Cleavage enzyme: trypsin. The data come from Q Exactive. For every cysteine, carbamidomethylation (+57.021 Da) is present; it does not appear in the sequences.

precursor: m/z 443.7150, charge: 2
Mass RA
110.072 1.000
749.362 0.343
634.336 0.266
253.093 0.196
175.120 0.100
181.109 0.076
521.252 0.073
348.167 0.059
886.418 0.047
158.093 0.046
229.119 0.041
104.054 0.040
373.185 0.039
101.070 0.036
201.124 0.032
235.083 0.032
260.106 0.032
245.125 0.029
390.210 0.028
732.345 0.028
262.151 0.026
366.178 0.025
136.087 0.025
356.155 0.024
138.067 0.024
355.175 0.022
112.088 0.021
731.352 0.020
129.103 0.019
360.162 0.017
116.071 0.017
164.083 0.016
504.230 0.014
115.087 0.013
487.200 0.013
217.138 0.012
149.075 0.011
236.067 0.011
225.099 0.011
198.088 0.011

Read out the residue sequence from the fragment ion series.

The neutral mass is 885.415 Da for the 2+ precursor at m/z 443.7150.

Beginning at water plus a proton (19.018), read the y ions from the C-terminus:
y1 175.120: +156.102 = R
y2 262.151: +87.031 = S
y3 390.210: +128.059 = Q
y4 521.252: +131.042 = M
y5 634.336: +113.084 = L/I
y6 749.362: +115.026 = D
What remains between the final y ion and the whole peptide (MH+)? 137.06 = H

The b series is read from the N-terminus and starts from a proton (1.007):
b2 253.093: +252.086 = tentatively D + H, order unknown
b3 366.178: +113.085 = L/I

So the match is HDLMQSR, and its mass works out to 885.413 Da. The masses do not tell L from I, so that choice is not read from the ladders.

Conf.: almost certain, 99%
Fragment matches: y1+ 175.120; y2+ 262.151; y3+ 390.210; y4+ 521.252; y5+ 634.336; y6+ 749.362; b2+ 253.093; b3+ 366.178; y1-NH3+ 158.093; y2-NH3+ 245.125; y3-NH3+ 373.185; y4-NH3+ 504.230; y6-H2O+ 731.352; b2-H2O+ 235.083; b3-H2O+ 348.167; a2+ 225.099; parent+ 886.418; DL-CO internal 201.124; DL internal 229.119; MQ internal 260.106; DLM internal 360.162; imm Q 101.070; imm M 104.054; imm H 110.072; imm R-NH3 112.088